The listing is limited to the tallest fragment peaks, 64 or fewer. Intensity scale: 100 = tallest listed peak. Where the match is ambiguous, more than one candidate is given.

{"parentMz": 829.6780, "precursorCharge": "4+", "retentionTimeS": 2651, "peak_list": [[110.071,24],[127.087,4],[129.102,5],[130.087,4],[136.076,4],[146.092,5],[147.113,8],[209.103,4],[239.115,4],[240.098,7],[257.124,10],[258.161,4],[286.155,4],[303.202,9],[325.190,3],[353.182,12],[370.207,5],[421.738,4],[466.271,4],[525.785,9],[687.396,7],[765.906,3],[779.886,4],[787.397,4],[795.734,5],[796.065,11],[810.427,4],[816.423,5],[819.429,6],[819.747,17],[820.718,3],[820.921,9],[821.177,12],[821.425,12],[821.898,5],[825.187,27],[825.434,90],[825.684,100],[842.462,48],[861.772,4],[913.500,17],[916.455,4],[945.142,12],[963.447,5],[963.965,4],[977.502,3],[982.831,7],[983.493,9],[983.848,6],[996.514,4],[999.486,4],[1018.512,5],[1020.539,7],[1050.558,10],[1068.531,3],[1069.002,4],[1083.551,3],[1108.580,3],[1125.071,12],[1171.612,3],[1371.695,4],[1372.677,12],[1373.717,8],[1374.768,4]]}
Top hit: QQLISYHTEGQGEDKEVPLLHAPVEVDGVK
How sure: 90%
Molecular formula: C146H231N39O49
Calculated mass: 3314.6783 Da
Mass error: +1.4 ppm
Intensity explained: 70%
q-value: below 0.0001
Neutral mass: 3314.683 Da
Assignments:
y1	147.113
y3	303.202
y8	842.462
y8(2+)	421.738
y9	913.500
y10	1050.558
y10(2+)	525.785
y13(2+)	687.396
y21(2+)	1108.580
y24(3+)	861.772
y26(3+)	945.142
y27(3+)	982.831
y28(3+)	1020.539
b2	257.124
b3	370.207
y1-18	129.102
y1-17	130.087
b2-18	239.115
b2-17	240.098
b3-17	353.182
b4-17	466.271
b17-17(2+)	963.447
b19-17(2+)	1068.531
b20-17(2+)	1125.071
parent-18(4+)	825.187
HA internal	209.103
immonium H	110.071
immonium Y	136.076
parent-18(4+)+i	825.434
parent-18(4+)+2i	825.684

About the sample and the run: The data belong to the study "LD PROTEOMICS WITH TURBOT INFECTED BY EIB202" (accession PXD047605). The origin of the sample is Scophthalmus maximus. Conditions of this sample: material: liver lipid droplets; time: 48 hours post-injection; treatment: PBS injection (control). Enzyme used for proteolysis: trypsin. The instrument was Q Exactive HF, and the fragmentation method was HCD.